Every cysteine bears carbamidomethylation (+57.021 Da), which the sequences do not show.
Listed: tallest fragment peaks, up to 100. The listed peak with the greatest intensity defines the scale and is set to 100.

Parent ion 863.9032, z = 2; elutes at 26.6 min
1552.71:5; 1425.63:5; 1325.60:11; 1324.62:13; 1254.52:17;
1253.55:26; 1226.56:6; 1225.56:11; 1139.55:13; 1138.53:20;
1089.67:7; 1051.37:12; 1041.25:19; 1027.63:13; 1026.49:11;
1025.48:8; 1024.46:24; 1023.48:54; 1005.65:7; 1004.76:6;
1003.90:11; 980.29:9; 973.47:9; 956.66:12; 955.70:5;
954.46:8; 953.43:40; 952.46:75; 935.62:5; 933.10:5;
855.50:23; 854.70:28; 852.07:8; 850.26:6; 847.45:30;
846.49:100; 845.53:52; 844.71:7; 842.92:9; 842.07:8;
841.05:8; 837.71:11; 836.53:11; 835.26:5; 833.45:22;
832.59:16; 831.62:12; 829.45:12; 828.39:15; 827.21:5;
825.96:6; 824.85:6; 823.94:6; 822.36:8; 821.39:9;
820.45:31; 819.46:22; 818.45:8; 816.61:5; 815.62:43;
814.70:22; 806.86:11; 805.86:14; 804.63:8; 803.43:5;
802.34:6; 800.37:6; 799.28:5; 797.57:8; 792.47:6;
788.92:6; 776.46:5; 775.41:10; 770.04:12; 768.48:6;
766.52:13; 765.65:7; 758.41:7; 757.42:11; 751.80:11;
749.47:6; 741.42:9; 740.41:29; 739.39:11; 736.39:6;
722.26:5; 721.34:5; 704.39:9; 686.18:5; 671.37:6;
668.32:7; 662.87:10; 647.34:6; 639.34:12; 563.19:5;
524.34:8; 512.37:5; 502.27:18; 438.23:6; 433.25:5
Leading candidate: STTLADDAPDTHGAAQR [confident]
PTMs: none
Theoretical neutral mass: 1725.7918 Da
Precursor mass error: +0.0 ppm
Cleavages seen: 11 of 16
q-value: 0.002
Taxon: Chlamydomonas reinhardtii
Observed mass: 1725.792 Da
Fragment annotation: {"y9": 952.46, "y10": 1023.48, "y9 13C": 953.43, "y16 2+": 820.45, "y7": 740.41, "y12": 1253.55, "y10 13C": 1024.46, "y11": 1138.53, "y5": 502.27, "y12 13C": 1254.52, "y13": 1324.62, "y11 13C": 1139.55, "y15 2+": 770.04, "y6": 639.34, "b8-H2O": 757.42, "y13 13C": 1325.60, "b12": 1225.56, "b8": 775.41, "y13 2+": 662.87, "b7": 704.39, "y7 13C": 741.42, "b12 13C": 1226.56, "b16": 1552.71, "y10 2+": 512.37, "b8 13C": 776.46}

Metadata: The sample derives from Chlamydomonas reinhardtii. Experimental condition: run type: fraction series; material: whole cells; fraction: 50. Digestion enzyme: trypsin. Note that fragmentation was by CID. Fragment tolerance: 0.5 m/z.